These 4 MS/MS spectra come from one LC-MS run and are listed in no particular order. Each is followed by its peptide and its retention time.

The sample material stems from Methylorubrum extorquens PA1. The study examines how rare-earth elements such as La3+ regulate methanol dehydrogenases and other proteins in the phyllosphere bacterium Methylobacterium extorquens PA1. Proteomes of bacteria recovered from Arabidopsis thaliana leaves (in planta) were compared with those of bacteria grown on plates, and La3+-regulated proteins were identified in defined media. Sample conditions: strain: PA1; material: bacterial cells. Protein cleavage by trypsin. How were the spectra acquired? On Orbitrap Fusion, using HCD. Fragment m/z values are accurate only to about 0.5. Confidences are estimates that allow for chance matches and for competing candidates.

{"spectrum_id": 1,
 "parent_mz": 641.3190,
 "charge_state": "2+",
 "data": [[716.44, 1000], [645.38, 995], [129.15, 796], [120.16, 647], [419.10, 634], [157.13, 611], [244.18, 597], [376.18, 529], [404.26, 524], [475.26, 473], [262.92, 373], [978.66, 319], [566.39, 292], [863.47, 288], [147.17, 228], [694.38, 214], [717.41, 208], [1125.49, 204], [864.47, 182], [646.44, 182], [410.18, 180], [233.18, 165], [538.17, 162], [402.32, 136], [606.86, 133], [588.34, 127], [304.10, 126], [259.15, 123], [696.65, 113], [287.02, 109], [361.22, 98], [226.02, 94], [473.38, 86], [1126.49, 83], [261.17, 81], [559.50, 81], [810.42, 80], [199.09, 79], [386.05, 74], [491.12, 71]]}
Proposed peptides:
1. [Carbamyl]-LFDFAGLAC[Carbamidomethyl]PK (90%)
Ions assigned: imm F at 120.16, a(1) at 129.15, y(1) at 147.17, b(1) at 157.13, y(2) at 244.18, b(2) at 304.10, y(3) at 404.26, b(3) at 419.10, y(4) at 475.26, b(4) at 566.39, y(5) at 588.34, y(6) at 645.38, y(6) iso1 at 646.44, b(6) at 694.38, y(7) at 716.44, y(7) iso1 at 717.41, y(8) at 863.47, y(8) iso1 at 864.47, y(9) at 978.66, y(10) at 1125.49, y(10) iso1 at 1126.49
Recorded at 109.1 min

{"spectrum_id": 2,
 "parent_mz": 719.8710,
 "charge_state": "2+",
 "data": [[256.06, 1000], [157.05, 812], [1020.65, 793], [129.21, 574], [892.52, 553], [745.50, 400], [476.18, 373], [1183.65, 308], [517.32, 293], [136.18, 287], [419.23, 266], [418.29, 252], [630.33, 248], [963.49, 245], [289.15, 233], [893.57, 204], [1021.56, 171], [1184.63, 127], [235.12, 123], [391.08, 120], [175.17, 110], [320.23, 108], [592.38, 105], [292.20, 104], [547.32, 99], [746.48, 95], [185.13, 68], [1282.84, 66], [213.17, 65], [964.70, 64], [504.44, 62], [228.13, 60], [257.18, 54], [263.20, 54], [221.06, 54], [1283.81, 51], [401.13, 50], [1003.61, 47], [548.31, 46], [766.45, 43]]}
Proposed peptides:
1. [Carbamyl]-IVYGAFDIVENR (90%)
Ions assigned: a(1) at 129.21, imm Y at 136.18, b(1) at 157.05, y(1) at 175.17, a(2) at 228.13, b(2) at 256.06, y(2) at 289.15, y(3) at 418.29, b(3) at 419.23, b(4) at 476.18, y(4) at 517.32, b(5) at 547.32, b(5) iso1 at 548.31, y(10)++ at 592.38, y(5) at 630.33, y(6) at 745.50, y(6) iso1 at 746.48, y(7) at 892.52, y(7) iso1 at 893.57, y(8) at 963.49, y(9) at 1020.65, y(10) at 1183.65, y(10) iso1 at 1184.63, y(11) at 1282.84, y(11) iso1 at 1283.81
Recorded at 107.5 min

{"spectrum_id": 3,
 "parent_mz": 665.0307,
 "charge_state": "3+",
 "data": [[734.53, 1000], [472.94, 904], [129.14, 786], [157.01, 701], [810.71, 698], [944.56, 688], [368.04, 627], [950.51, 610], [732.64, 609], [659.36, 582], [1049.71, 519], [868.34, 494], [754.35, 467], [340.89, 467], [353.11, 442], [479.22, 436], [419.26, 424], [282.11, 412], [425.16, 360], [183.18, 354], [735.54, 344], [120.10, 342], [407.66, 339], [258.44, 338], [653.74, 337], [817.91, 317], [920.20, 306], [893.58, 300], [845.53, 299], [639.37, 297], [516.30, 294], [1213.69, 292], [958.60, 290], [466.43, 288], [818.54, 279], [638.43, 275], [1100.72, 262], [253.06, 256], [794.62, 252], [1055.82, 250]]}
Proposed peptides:
1. [Carbamyl]-LTTLGNHLGVPIAFFHGR (85%)
Ions assigned: imm F at 120.10, a(1) at 129.14, b(1) or y(1)-H2O at 157.01, y(8)++ at 472.94, y(4) at 516.30, precursor-H2O+++ at 659.36, y(6) at 734.53, y(6) iso1 at 735.54, y(15)++ at 817.91, y(16)++ at 868.34, b(8) at 893.58, y(8) at 944.56, b(9) at 950.51, b(10) at 1049.71, y(10) at 1100.72, y(11) at 1213.69
Recorded at 91.5 min

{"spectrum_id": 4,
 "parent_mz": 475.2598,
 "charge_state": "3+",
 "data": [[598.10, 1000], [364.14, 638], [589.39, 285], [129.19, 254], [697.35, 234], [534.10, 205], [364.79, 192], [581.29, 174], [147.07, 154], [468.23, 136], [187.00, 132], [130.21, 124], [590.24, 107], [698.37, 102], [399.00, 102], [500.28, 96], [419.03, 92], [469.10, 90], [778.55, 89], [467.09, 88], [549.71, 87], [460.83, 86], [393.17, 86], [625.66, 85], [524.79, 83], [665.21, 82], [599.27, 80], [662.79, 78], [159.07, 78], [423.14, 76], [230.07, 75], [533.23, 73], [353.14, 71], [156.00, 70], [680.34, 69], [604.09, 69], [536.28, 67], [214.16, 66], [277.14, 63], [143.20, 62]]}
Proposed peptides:
1. [Carbamyl]-GEPVRDPDRIVK (85%)
Ions assigned: y(1)-H2O at 129.19, y(1) at 147.07, b(2) at 230.07, y(6)++ at 364.14, y(10)+++ at 399.00, y(8)++ at 500.28, b(9)++ at 533.23, y(9)++ at 549.71, y(10)++ at 598.10, b(6)-NH3 at 680.34, b(6) at 697.35, b(6) iso1 at 698.37
Recorded at 29.9 min